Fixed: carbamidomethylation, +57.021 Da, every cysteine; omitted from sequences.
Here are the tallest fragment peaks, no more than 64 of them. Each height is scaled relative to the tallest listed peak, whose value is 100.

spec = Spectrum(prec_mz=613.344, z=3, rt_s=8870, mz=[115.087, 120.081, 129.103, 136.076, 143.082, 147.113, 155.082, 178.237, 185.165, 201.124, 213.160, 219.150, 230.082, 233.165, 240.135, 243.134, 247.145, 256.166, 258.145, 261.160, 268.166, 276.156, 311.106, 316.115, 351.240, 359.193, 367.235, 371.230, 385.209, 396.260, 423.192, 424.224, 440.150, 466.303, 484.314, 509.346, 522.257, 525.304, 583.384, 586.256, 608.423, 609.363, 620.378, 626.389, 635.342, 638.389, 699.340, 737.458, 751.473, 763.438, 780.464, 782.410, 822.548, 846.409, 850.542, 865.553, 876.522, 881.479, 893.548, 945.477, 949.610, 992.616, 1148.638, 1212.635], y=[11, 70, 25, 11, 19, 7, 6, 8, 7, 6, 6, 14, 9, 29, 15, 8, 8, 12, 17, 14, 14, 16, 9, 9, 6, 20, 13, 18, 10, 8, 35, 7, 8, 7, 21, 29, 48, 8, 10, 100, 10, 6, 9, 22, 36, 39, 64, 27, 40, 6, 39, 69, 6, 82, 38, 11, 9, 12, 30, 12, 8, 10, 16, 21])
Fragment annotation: 147.113 y1; 276.156 y2; 423.192 y3; 586.256 y4; 699.340 y5; 846.409 y6; 945.477 y7; 1212.635 y10; 143.082 b1; 256.166 b2; 385.209 b3; 626.389 b5; 780.464 b7; 893.548 b8; 992.616 b9; 129.103 y1-H2O; 258.145 y2-H2O; 359.193 y3-CH4SO; 522.257 y4-CH4SO; 635.342 y5-CH4SO; 782.410 y6-CH4SO; 881.479 y7-CH4SO; 1148.638 y10-CH4SO; 609.363 b5-NH3; 763.438 b7-NH3; 876.522 b8-NH3; 115.087 a1; 865.553 a8; 155.082 PG internal; 185.165 LV-CO internal; 213.160 LV internal; 219.150 VF-CO internal; 233.165 FL-CO internal; 243.134 LE internal; 247.145 VF internal; 261.160 FL internal; 268.166 LPG internal; 311.106 YM(+15.99) internal; 367.235 PGLV internal; 371.230 LEK internal; 396.260 KLPG internal; 424.224 FLY internal; 440.150 YM(+15.99)E internal; 484.314 LEKL internal; 120.081 Imm-F; 136.076 Imm-Y
Putative peptide: (+43.01)-VLEKLPGLVFLYM(+15.99)EK
Conf.: 85%
PTMs: carbamylation on the N-terminus and oxidation on M13
Theoretical neutral mass: 1837.0059 Da
Matched intensity: 79%
Bond coverage: 12 of 14
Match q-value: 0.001
Taxon: Homo sapiens

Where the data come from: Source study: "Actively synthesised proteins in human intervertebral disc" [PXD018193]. The sample comes from Homo sapiens. The study examines newly synthesised proteins in human intervertebral disc tissue to compare young (scoliosis surgery) and aged degenerated discs. Nucleus pulposus and annulus fibrosus explants were cultured ex vivo with heavy arginine and lysine so that only newly made proteins carry the label. Recorded for this sample: material: nucleus pulposus; clinical group: adolescent idiopathic scoliosis (young, non-degenerated); treatment: ex vivo explant culture with heavy arginine and lysine in hypoxia (1% oxygen); time: 7 days; medium: arginine- and lysine-free alpha-MEM with 10% dialysed FBS, Arg6 and Lys4. Proteins were digested with trypsin. The peptide ions were fragmented by HCD; the mass spectrometer was Orbitrap Fusion Lumos.